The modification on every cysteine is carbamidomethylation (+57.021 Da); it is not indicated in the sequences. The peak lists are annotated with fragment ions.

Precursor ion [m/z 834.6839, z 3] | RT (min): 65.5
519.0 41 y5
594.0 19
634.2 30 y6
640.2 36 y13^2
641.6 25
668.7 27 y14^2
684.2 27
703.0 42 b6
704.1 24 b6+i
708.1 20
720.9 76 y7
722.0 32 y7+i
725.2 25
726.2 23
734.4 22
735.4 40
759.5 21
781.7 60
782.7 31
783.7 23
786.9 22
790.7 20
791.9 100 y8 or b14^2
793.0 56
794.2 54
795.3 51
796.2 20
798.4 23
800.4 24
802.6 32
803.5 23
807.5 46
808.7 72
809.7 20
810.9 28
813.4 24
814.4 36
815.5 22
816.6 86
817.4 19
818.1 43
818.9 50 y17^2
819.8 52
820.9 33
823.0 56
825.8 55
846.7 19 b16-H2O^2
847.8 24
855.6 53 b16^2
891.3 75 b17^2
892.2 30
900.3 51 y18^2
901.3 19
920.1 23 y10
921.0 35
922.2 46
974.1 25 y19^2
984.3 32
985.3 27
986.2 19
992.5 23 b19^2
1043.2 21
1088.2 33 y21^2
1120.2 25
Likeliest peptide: DLVDIM(+15.99)YGENGPDFGAASDGDGDR
Confidence: 0.99
PTMs: oxidation on M6 | Elemental formula: C103H152N28O43S | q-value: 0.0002

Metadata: Proteins were cut into peptides with trypsin. Ion dissociation was performed by CID. Low-resolution MS/MS; allow 0.5 m/z on fragment masses.